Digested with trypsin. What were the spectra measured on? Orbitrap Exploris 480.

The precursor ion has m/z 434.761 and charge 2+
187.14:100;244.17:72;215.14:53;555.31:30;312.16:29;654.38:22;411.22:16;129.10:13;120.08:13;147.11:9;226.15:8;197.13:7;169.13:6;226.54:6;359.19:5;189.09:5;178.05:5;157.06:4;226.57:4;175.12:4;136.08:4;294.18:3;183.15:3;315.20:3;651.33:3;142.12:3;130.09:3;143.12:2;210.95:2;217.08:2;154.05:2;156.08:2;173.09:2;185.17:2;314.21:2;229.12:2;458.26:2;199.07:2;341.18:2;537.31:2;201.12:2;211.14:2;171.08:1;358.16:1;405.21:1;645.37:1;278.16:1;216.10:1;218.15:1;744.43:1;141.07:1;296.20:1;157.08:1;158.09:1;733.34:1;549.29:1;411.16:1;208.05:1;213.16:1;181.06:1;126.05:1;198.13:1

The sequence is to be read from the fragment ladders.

With m/z 434.761 and charge 2+, the precursor has a neutral mass of 867.507 Da.

y series from the C-terminal end, starting value H2O + H+ (19.018):
y1 147.11: +128.09 = K
y2 244.17: +97.06 = P
y3 359.19: +115.02 = D
y4 458.26: +99.07 = V
y5 555.31: +97.05 = P
y6 654.38: +99.07 = V
From the final y ion to the full peptide (MH+): 214.13 = perhaps L/I + T (order unknown)

The b-ion series, read from the N-terminus, with a start of 1.007 (one proton):
b2 215.14: +214.13 = perhaps L/I + T (order unknown)
b3 314.21: +99.07 = V

Reading, N- to C-terminus: [gap 214.13]VPVDPK (unresolved stretches are given as masses).

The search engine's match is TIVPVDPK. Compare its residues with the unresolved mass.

TI weighs 214.132, for the gap of 214.13.
Its calculated mass is 867.507 Da, and the precursor gives 867.507.

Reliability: confident, 99%
Fragment assignments:
129.10,y1-H2O
130.09,y1-NH3
147.11,y1
185.17,int IV-CO
187.14,a2
197.13,b2-H2O
213.16,int IV
215.14,b2
226.15,y2-H2O
244.17,y2
278.16,y5²⁺
296.20,b3-H2O
312.16,int PVD
314.21,b3
341.18,y3-H2O
359.19,y3
411.22,int VPVD
458.26,y4
537.31,y5-H2O
555.31,y5
654.38,y6